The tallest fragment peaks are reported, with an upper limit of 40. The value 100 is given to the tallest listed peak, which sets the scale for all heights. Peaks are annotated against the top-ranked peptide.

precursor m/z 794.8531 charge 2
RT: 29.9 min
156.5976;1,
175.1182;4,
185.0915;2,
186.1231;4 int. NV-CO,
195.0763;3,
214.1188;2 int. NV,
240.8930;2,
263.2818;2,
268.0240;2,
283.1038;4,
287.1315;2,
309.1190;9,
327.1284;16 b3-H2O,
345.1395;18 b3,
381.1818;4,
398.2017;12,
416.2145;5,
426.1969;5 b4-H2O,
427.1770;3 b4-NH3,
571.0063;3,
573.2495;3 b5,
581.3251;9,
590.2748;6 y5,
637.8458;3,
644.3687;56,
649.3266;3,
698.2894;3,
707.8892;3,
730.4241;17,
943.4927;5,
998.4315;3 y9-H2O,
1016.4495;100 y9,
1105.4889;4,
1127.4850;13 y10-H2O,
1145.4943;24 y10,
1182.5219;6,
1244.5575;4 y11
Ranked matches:
1) ETNVEPEAEGEEQK	0.90
Chemical formula: C64H101N17O30
Precursor error: +1.0 ppm
Measured neutral mass: 1587.692 Da
Order not shown by the fragments: E1-N3, P6-E9, G10-K14

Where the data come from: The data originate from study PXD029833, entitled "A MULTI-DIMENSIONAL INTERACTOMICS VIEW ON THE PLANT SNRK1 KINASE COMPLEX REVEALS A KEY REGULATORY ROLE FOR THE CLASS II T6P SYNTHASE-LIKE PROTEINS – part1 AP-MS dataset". The sample originates from Arabidopsis thaliana. Peptides were generated by digestion with trypsin.